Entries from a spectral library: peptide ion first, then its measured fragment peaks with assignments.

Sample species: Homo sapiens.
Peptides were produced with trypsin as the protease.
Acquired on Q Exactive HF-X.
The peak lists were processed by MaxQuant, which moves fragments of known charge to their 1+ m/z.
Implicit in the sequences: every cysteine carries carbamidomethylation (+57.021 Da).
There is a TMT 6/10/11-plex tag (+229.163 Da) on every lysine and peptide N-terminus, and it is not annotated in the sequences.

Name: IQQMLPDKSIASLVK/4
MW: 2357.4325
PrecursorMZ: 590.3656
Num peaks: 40
101.071 22 Imm-Q
104.053 23 Imm-M
110.072 24
120.081 61
133.043 19
230.171 100 cleaved tag
235.120 30
343.255 17 b1
349.245 14
376.277 71 y1
377.240 58
433.298 78
462.329 12
471.315 30 b2
475.346 44 y2
488.340 13
490.324 77
507.351 16
543.347 21
544.330 31
561.358 56
571.379 12 a3
587.337 12
599.373 99 b3
618.383 54
657.379 14 internal PDKS
675.463 13 y4
702.418 12 a4
730.414 46 b4
746.499 15 y5
747.427 41
861.469 41
932.456 22
1063.495 21
1200.555 22
1298.610 31
1303.875 18 y8
1359.834 12
1515.956 54 y10
1628.748 14
Est. probability: 0.99

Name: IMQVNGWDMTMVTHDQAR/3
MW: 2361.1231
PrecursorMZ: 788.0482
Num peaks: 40
104.053 31 Imm-M
110.072 70 Imm-H
120.081 24
136.076 58
159.092 98 Imm-W
175.120 70 y1
183.150 28
213.088 26
225.124 36
230.171 79 cleaved tag
243.135 29
248.182 20
300.156 71
315.260 19 a1
327.131 38
343.255 42 b1
374.216 61 y3
474.296 46 b2
489.246 32 y4
602.355 100 b3
619.298 53
626.302 44 y5
686.397 26
701.424 43 b4
718.367 70
727.351 62 y6
815.473 31 b5
826.420 34 y7
872.489 45 b6
881.431 63
929.483 32
939.456 15 y8-H2O
957.460 31 y8
994.515 23
1013.548 18
1058.504 26 y9
1173.596 27 b8
1183.663 22
1211.657 21
1575.878 35
Est. probability: 0.99

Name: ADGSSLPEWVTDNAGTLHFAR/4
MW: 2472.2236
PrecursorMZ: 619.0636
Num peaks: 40
101.071 20
110.071 35 Imm-H
120.081 54 Imm-F
159.092 83 Imm-W
175.119 47 y1
187.108 20
199.108 52 internal PE-CO
227.103 66 internal PE
230.171 98 cleaved tag
258.161 27
376.276 45
393.225 25 y3
413.183 23 internal PEW
416.235 28 b2
433.298 23
477.324 25
530.285 60 y4
546.382 24
560.289 36 b4
629.310 47 b5-H2O
647.321 100 b5
661.410 32
732.410 33 a6
760.405 42 b6
792.531 33
798.469 38
801.438 46 y7
872.475 20 y8
895.522 57
986.513 35
1202.593 42 y11
1268.777 27
1314.768 31
1404.832 26
1614.878 95
1616.986 23
1698.932 39
1764.054 29
1856.055 77
2475.506 33
Est. probability: 0.99

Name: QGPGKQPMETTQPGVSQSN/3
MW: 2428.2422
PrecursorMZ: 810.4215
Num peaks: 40
101.071 12 Imm-Q
105.066 11
133.061 30 y1
155.082 35 internal GP
199.072 10
203.067 22 y2-NH3
216.099 46 internal SQ
220.093 40 y2
226.156 16
230.171 43 cleaved tag
254.151 21 internal PGV
303.131 14 internal SQS
323.172 13
330.142 12 y3-H2O
330.235 10 a1
341.183 10 internal PGVS
358.230 31 b1
415.251 13 b2
688.329 24 y7
926.585 21 b5
1026.649 17 a6
1054.644 100 b6
1151.699 11 b7
1254.743 13 a8
1282.737 33 b8
1383.786 14 a9
1411.781 69 b9
1484.834 11 a10
1494.816 14 b10-H2O
1512.828 50 b10
1569.853 20
1585.880 22 a11
1595.865 42 b11-H2O
1613.878 52 b11
1630.903 43
1697.913 15
1713.941 38 a12
1723.923 35 b12-H2O
1741.937 99 b12
1896.011 27 b14
Est. probability: 0.99